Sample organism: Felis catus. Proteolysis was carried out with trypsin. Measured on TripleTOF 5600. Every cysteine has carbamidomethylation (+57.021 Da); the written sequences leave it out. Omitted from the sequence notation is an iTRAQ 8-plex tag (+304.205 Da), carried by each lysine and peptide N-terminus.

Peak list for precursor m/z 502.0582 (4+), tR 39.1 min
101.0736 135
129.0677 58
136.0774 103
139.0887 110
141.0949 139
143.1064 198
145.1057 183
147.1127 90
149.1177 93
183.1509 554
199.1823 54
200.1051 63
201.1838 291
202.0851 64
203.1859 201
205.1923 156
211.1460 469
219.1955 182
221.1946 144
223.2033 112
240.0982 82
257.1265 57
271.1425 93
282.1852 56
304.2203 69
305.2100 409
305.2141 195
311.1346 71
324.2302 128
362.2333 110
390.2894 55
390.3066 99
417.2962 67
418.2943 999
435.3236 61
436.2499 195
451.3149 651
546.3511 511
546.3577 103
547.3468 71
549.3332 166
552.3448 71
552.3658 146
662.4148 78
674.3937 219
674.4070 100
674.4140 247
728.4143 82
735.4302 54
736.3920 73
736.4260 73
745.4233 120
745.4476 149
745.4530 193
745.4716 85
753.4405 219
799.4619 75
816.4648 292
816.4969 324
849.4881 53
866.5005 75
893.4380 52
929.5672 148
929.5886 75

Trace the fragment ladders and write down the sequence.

From precursor m/z 502.0582 and charge 4+, the neutral mass comes to 2004.204 Da.

y series, read from the C-terminus, starting from water plus a proton (19.018):
y1 451.3149: +432.2971 = K(+304.21)
y2 552.3658: +101.0509 = T
y4 753.4405: +201.0747 = a gap, perhaps N + S
Spacing between the final y ion and MH+: 1251.77 = a gap of unknown composition

Series: b; read from: N-terminus; start: a proton (1.007):
b1 418.2943: +417.2870 = L/I with the terminal +304.21
b2 546.3577: +128.0634 = Q
b3 674.4140: +128.0563 = Q
b4 745.4530: +71.0390 = A
b5 816.4969: +71.0439 = A
b6 929.5672: +113.0703 = L/I

Joining the ladders at b 929.5672 and y 753.4405: 323.21 = a gap of unknown composition

So far the sequence reads LQQAAL[323.21][201.0747]TK, with masses in place of the unread parts. L = Leu or Ile.

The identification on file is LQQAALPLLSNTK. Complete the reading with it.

PLL weighs 323.221, for the gap of 323.21.
SN weighs 201.075, for the gap of 201.0747.
Its calculated mass is 2004.219 Da, and the precursor gives 2004.204.

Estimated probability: 99%
Peak annotations:
451.3149,y1
552.3658,y2
753.4405,y4
418.2943,b1
546.3577,b2
674.4140,b3
745.4530,b4
816.4969,b5
929.5672,b6
735.4302,y4-18
736.4260,y4-17
849.4881,y5-17
728.4143,b4-17
799.4619,b5-17
390.3066,a1
271.1425,internal QAA
324.2302,internal LPL
305.2141,intact tag